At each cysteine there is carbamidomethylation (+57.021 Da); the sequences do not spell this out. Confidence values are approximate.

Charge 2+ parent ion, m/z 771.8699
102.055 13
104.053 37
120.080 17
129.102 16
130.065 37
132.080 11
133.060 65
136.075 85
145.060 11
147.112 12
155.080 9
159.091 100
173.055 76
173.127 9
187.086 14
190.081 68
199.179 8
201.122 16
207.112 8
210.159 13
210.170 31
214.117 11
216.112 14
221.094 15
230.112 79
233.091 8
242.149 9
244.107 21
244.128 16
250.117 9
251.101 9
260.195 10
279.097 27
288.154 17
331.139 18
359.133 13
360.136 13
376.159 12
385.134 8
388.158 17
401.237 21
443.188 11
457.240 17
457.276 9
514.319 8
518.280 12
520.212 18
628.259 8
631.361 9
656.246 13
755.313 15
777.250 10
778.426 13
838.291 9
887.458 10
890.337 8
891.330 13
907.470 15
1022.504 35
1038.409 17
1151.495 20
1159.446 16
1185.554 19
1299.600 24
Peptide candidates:
#1 SGVNYDEFLEELK - 0.99
Mods: none
Backbone bonds with an ion: 10 of 12
Order taken from the database: S1-G2
Peak assignments:
136.075	immonium Y
1022.504	y8
1299.600	y10
1185.554	y9
120.080	immonium F
244.128	b3
129.102	y1-H2O
907.470	y7
778.426	y6
102.055	immonium E
147.112	y1
518.280	y4
145.060	b2
260.195	y2
631.361	y5

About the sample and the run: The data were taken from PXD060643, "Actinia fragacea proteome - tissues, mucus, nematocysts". The biological source of the sample is Actinia fragacea. Conditions of this sample: extract: SDT buffer protein extract, trypsin digest. The protease here was trypsin. Instrument: Q Exactive HF.